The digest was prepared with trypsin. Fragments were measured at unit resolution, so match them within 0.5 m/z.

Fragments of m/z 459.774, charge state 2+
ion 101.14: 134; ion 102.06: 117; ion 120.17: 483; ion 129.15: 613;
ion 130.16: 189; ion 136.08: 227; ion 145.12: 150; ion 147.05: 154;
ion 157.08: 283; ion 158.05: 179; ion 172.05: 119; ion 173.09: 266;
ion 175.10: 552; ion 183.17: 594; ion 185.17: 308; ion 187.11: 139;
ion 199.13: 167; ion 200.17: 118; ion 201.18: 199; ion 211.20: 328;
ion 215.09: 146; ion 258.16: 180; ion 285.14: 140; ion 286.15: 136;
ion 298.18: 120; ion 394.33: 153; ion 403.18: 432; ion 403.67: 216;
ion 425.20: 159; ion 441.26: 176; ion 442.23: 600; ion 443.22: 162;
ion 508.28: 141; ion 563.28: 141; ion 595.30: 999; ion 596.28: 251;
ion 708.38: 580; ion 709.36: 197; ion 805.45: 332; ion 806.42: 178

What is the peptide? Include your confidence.
IPLSAVYR, confident, 99%

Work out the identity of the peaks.
175.10 (y1), 508.28 (y4), 595.30 (y5), 298.18 (y5++), 708.38 (y6), 805.45 (y7), 403.18 (y7++), 211.20 (b2), 157.08 (y1-H2O), 563.28 (b6-H2O), 183.17 (a2), 136.08 (imm(Y)), 596.28 (y5 M+1), 709.36 (y6 M+1), 806.42 (y7 M+1)

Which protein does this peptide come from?
Tumor protein p63-regulated gene 1 protein (TPRG1, Q6ZUI0), residues 138 to 145.

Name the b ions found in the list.
b2.

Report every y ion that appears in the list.
y1, y4, y5, y6 and y7.